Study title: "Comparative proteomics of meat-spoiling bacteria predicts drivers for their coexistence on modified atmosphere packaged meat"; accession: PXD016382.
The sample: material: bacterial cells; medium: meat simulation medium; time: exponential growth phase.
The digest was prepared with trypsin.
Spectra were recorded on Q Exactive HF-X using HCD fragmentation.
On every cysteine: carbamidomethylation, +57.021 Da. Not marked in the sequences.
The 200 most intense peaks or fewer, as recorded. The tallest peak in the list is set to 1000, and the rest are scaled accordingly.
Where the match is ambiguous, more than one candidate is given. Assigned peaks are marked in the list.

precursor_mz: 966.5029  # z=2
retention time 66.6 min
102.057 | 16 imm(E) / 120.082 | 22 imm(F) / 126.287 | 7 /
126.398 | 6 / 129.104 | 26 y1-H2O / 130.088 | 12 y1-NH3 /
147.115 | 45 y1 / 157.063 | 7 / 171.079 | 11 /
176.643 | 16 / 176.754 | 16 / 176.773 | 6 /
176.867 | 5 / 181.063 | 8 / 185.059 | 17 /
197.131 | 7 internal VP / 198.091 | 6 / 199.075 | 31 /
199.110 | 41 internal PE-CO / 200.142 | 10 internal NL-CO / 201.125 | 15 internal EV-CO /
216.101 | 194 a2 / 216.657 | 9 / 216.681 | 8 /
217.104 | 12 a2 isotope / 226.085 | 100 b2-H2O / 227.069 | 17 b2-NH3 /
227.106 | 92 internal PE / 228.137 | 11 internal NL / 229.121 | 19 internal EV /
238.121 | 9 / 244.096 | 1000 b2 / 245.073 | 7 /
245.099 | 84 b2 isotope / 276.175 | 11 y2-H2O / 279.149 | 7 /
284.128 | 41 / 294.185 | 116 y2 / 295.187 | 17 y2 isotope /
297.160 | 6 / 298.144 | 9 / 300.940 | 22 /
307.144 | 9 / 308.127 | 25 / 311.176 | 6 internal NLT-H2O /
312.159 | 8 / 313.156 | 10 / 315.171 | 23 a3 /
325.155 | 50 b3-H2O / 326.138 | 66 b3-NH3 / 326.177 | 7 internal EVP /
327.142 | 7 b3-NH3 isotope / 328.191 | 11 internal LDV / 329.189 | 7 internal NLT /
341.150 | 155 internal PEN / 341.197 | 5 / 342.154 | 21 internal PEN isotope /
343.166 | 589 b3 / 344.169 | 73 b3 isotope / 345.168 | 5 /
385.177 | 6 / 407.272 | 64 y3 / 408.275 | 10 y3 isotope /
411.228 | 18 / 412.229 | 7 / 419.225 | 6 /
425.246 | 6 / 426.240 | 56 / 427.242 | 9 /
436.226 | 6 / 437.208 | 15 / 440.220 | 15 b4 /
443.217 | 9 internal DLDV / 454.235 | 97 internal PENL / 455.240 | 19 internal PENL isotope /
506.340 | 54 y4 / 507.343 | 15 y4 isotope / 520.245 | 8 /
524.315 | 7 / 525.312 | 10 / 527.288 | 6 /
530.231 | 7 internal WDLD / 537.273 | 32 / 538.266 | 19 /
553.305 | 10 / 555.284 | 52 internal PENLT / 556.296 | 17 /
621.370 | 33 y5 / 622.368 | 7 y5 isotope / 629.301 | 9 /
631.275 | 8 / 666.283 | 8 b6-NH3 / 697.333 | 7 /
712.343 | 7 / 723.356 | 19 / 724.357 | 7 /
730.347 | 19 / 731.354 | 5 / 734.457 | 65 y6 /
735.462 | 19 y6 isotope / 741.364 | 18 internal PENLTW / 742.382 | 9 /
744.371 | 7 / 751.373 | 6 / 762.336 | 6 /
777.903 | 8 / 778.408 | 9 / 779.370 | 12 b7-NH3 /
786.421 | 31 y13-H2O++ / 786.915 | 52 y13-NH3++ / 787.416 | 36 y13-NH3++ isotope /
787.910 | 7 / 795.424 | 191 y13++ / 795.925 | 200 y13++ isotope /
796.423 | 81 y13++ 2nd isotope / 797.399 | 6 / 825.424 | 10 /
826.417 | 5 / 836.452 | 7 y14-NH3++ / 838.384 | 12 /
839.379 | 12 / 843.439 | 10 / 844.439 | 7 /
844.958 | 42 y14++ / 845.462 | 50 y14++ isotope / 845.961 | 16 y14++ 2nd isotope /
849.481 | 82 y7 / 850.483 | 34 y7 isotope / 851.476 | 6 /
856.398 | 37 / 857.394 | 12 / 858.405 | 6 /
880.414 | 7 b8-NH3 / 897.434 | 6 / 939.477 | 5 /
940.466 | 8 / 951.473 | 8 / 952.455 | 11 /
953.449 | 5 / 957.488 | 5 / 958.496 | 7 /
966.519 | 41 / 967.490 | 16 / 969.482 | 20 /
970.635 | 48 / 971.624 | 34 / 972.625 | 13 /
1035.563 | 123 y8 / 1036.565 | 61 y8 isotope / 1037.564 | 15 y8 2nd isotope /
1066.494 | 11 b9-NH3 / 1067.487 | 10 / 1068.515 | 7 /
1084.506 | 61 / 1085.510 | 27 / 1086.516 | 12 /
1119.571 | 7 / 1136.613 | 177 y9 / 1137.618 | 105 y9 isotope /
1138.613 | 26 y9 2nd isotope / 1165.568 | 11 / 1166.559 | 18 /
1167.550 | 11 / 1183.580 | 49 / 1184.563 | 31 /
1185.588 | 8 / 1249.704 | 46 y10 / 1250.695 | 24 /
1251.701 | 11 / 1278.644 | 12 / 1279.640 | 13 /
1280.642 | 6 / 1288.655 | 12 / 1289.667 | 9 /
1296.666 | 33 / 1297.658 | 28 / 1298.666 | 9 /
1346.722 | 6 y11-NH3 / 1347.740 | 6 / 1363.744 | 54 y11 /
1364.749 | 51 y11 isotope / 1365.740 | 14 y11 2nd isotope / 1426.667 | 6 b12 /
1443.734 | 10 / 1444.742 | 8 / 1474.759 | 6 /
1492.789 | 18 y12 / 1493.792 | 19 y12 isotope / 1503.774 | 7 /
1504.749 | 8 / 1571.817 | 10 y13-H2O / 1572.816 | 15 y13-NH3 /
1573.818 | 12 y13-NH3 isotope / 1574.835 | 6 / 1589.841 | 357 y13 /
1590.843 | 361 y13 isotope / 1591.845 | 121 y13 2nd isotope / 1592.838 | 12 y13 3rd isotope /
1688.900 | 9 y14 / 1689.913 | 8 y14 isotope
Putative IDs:
1. NEVPENLTWDLDVIFK 99%
PTMs: none
Molecular formula: C89H134N20O28
Theoretical neutral mass: 1930.9676 Da
Mass error: +12.2 ppm
Explained intensity: 80%
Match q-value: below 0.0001
Source protein: Oligopeptidase F (pepF, A0AAW8RD62)
Order not fixed by the main ion series: N1-E2